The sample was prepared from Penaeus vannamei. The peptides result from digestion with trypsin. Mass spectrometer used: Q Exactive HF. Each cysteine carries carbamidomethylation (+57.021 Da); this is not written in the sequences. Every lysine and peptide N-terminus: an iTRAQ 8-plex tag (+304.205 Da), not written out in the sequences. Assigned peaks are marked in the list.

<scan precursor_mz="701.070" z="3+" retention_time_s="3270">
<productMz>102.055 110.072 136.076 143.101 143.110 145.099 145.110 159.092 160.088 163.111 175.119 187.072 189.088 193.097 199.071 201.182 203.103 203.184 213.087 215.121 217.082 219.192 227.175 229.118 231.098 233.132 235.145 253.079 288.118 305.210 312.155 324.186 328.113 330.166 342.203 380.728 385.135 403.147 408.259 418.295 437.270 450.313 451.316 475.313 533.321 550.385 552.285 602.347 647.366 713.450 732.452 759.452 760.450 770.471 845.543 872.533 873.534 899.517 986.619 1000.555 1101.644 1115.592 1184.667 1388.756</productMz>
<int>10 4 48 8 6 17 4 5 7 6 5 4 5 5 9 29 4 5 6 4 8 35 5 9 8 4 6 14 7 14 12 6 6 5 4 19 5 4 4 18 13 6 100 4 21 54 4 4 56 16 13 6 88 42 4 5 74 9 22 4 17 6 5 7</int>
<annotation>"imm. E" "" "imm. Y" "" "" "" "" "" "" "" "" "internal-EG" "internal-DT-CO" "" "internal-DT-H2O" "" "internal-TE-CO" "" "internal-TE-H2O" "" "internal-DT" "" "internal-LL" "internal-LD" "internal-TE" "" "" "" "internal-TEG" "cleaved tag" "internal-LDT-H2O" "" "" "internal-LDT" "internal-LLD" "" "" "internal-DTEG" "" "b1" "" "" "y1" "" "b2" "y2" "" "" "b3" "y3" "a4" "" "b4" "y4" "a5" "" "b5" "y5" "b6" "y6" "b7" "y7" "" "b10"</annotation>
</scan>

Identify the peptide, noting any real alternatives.
LDNLLLDTEGYVK 99%